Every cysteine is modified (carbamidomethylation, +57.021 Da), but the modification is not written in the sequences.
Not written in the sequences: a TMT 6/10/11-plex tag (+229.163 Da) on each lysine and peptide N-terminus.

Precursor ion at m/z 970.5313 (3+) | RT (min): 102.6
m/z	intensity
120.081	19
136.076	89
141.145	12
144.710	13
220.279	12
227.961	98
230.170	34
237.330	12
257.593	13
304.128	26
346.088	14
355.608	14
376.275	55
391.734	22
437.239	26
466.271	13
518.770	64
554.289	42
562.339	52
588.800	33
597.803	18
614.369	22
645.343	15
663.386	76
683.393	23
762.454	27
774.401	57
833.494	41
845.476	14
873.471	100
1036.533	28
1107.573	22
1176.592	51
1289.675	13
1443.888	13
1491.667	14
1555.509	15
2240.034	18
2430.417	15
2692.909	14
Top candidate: AELACVYASLILVDDDVAVTGEK 0.90
PTMs: only the fixed ones | Explained intensity: 55% | Bonds covered: 10 of 22 | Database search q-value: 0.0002 | Source protein: Large ribosomal subunit protein P1 (RpLP1, P08570) | Residues: 5-27 | Taxon: Drosophila melanogaster | Residues whose order the peaks leave open: A1-A4, S9-V17, G21-E22
Fragment annotation:
120.081	19	?
136.076	89	immonium Y
141.145	12	?
144.710	13	?
220.279	12	?
227.961	98	?
230.170	34	cleaved tag
237.330	12	?
257.593	13	?
304.128	26	?
346.088	14	DDD internal
355.608	14	?
376.275	55	y1
391.734	22	?
437.239	26	?
466.271	13	?
518.770	64	?
554.289	42	?
562.339	52	y3
588.800	33	?
597.803	18	?
614.369	22	b4
645.343	15	?
663.386	76	y4
683.393	23	?
762.454	27	y5
774.401	57	b5
833.494	41	y6
845.476	14	a6
873.471	100	b6
1036.533	28	b7
1107.573	22	b8
1176.592	51	b9-18
1289.675	13	b10-18
1443.888	13	?
1491.667	14	?
1555.509	15	?
2240.034	18	?
2430.417	15	?
2692.909	14	?

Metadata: Organism of origin: Drosophila melanogaster. Sample conditions: material: embryos; time: 18-24 h after egg laying; extract: anti-HA immunoprecipitation; mixed conditions: BRWD3-HA IP and Oregon-R control IP, 3 replicates each. The proteins were cleaved with trypsin. Data were collected with HCD fragmentation on Orbitrap Fusion.